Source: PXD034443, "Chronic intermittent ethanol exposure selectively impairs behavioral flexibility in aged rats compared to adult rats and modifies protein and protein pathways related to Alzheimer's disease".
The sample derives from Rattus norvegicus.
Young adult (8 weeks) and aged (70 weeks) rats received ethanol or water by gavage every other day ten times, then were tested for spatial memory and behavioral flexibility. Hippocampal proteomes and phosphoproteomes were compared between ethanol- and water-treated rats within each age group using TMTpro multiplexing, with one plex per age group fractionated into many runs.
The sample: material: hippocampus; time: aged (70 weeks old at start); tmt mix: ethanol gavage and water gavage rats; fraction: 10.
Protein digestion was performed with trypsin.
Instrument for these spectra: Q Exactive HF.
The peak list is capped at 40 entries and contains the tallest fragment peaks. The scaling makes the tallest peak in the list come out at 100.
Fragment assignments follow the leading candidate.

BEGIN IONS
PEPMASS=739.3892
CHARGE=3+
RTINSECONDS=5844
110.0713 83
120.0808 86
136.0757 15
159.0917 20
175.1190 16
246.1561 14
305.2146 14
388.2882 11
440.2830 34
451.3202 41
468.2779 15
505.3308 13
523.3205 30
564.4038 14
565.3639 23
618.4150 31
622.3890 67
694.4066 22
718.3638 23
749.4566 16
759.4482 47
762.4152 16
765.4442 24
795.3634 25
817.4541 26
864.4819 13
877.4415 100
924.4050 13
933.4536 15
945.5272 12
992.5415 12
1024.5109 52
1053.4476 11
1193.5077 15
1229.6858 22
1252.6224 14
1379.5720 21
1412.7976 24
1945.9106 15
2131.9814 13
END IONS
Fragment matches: y1 +K[TMTpro] 451.3202; y2 +N 565.3639; y3 +E 694.4066; y4 +A 765.4442; b1 +[TMTpro]-Y 468.2779; b3 +FF 762.4152; b4 +D 877.4415; b5 +F 1024.5109; b7 +LD 1252.6224; a1 440.2830; F immonium 120.0808; Y immonium 136.0757; intact tag 305.2146
ID: [TMTpro]-YFFDFLDAQAENK[TMTpro]
P(correct): 99%
Next best: none in contention
Molecular formula: C92[13C]14H152N18[15N]4O29
Calculated mass: 2215.1447 Da
Error: +0.5 ppm
Share of listed intensity explained: 42%
Bonds covered: 9 of 12
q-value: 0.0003
Protein's organism: Rattus norvegicus